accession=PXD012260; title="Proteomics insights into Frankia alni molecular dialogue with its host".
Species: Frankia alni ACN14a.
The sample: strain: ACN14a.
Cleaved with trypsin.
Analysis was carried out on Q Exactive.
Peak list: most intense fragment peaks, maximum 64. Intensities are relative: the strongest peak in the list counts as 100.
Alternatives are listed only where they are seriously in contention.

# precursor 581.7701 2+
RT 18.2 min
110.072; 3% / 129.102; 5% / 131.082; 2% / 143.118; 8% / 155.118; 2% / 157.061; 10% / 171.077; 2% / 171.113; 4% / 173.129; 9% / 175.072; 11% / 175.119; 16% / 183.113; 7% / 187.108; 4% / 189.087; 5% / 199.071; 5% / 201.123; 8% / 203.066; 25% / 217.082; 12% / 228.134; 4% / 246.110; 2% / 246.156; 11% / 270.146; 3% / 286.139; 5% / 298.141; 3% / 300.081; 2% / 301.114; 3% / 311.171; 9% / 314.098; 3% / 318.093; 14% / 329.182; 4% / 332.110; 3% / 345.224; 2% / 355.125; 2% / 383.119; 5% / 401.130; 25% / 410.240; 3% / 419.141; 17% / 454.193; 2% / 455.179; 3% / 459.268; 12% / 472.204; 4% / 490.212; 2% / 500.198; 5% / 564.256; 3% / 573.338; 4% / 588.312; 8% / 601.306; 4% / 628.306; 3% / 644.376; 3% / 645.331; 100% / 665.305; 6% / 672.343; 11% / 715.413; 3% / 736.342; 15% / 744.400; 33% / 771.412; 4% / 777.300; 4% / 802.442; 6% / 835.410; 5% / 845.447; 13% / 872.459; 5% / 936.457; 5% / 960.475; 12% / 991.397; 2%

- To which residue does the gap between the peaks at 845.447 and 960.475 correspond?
  The match is aspartate (D): gap 115.028, residue mass 115.027.

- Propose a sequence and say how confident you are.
  1. SDDTVGENVAR (99%)

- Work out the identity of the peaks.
  175.119 y1
246.156 y2
345.224 y3
459.268 y4
588.312 y5
645.331 y6
744.400 y7
845.447 y8
960.475 y9
203.066 b2
318.093 b3
419.141 b4
628.306 y6-NH3
300.081 b3-H2O
401.130 b4-H2O
500.198 b5-H2O
175.072 a2
143.118 VA-CO internal
171.113 VA internal
173.129 TV-CO internal
183.113 TV-H2O internal
189.087 DT-CO internal
199.071 DT-H2O internal
201.123 TV internal
217.082 DT internal
286.139 VGE internal
301.114 GEN internal
314.098 DDT-H2O internal
332.110 DDT internal

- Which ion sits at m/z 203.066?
  m/z 203.066 is b2: the first 2 residues (SD), charge 1+.

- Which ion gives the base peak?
  m/z 645.331 is assigned as y6, that is, the last 6 residues (GENVAR), charge 1+.

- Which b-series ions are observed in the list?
  b2, b3 and b4.

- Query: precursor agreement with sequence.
  theoretical_mz=581.7704; error=-0.5 ppm.